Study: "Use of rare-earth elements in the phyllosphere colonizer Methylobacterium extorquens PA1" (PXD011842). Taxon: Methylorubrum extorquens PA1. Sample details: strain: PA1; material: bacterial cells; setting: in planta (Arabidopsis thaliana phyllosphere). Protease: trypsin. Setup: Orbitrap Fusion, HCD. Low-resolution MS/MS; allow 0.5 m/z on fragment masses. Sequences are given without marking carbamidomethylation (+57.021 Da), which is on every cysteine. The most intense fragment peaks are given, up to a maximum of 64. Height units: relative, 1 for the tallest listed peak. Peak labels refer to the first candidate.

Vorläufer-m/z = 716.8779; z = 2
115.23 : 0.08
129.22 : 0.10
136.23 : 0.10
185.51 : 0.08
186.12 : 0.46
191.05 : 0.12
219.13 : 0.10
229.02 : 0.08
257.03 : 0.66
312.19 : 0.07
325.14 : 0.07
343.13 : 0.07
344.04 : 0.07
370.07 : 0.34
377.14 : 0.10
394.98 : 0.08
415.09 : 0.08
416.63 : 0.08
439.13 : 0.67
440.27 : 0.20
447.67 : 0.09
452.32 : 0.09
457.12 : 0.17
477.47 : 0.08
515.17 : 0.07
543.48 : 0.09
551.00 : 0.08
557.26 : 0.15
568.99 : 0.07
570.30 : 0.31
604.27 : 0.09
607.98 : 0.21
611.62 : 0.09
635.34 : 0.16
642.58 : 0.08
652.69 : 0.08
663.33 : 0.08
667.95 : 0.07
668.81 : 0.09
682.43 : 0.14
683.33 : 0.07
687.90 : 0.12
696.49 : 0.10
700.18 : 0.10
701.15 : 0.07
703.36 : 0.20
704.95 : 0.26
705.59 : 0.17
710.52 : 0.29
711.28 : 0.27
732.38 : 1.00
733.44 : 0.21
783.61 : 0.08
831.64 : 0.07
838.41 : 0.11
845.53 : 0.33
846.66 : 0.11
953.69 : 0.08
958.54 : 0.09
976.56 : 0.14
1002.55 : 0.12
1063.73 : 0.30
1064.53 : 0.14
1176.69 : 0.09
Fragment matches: 635.34 = y7; 732.38 = y8 +P; 845.53 = y9 +I; 976.56 = y10 +M; 1176.69 = y12 +LS; 115.23 = b1 +(carb)-A; 186.12 = b2 +A; 257.03 = b3 +A; 370.07 = b4 +L; 457.12 = b5 +S; 439.13 = b5-H2O; 570.30 = b6-H2O; 229.02 = a3; 958.54 = y10-H2O or a10; 440.27 = b5-H2O M+1; 733.44 = y8 M+1; 846.66 = y9 M+1
Match: (carb)-AAALSMIPTSTGAAK
Estimated probability: 85%
Could also be: none found
Mods: carbamylation on the N-terminus | Formula: C60H105N17O21S | Precursor mass error: +1.5 ppm | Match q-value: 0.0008 | Measured neutral mass: 1431.741 Da